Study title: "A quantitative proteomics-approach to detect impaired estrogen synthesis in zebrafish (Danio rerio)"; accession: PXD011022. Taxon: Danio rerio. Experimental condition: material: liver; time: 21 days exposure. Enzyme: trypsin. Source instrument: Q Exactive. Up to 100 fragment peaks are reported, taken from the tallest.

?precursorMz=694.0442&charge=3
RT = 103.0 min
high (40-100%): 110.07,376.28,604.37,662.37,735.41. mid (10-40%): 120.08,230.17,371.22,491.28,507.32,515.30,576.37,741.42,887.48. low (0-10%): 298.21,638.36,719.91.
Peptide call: [TMT6plex]-FGGLHFFNPVPMMK[TMT6plex], 99%
Mods: a TMT 6/10/11-plex tag on the N-terminus and a TMT 6/10/11-plex tag on K14
Formula: C94[13C]8H152N20[15N]2O20S2
Calculated mass: 2079.1204 Da
Precursor mass error: -4.6 ppm
Intensity explained: 80%
Bonds covered: 7 of 13
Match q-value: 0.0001
Source protein: Hydroxyacyl-coenzyme A dehydrogenase, mitochondrial (hadh, Q6DI22)
Protein positions: 161-174
Observed mass: 2079.111 Da
Residues whose order the peaks leave open: F1-G3, F6-V10
Peaks accounted for:
m/z 110.07: H immonium
m/z 120.08: F immonium
m/z 230.17: tag ion
m/z 371.22: b5++
m/z 376.28: y1
m/z 491.28: b3
m/z 507.32: y2
m/z 576.37: a4
m/z 604.37: b4
m/z 638.36: y3
m/z 735.41: y4
m/z 741.42: b5